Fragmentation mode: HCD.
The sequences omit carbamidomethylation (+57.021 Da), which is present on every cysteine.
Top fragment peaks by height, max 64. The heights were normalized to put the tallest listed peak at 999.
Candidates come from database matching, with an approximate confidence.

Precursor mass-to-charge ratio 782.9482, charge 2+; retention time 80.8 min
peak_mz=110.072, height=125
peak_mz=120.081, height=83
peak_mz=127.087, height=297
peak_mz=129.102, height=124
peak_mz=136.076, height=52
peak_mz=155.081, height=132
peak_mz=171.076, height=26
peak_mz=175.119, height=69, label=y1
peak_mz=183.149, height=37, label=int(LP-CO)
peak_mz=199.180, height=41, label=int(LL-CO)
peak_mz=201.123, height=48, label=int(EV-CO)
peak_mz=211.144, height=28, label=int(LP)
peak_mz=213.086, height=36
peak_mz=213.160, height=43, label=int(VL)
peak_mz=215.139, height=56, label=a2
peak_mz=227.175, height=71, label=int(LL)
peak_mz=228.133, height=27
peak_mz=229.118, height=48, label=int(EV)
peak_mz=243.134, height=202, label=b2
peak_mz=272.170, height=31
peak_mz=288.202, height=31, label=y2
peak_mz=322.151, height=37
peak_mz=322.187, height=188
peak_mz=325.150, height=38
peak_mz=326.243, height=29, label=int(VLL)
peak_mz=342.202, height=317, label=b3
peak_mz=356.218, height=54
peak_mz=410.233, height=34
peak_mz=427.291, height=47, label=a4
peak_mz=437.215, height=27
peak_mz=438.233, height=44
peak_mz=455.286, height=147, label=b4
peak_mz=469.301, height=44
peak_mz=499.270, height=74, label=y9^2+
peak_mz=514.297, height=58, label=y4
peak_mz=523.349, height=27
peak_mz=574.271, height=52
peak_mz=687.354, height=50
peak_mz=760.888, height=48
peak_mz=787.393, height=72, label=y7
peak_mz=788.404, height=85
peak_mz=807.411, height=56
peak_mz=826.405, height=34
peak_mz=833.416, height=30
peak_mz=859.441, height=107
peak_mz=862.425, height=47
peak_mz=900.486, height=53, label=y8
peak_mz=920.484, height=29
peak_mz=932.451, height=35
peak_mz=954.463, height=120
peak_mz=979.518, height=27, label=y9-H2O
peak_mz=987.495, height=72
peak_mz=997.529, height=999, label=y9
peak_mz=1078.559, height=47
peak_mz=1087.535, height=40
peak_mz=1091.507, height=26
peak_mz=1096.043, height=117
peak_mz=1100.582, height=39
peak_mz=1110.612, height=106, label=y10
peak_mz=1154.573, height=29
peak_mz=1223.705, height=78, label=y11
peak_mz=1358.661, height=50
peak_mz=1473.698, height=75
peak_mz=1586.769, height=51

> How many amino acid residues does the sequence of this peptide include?
The peptide has 14 residues.

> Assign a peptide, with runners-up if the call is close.
IEVLLPLGSEPELR, probability 0.99

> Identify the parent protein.
Acyl-coenzyme A thioesterase 9, mitochondrial (ACOT9, Q9Y305), residues 88 to 101.

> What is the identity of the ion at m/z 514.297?
That's y4 at m/z 514.297, in other words the last 4 residues (PELR), charge 1+.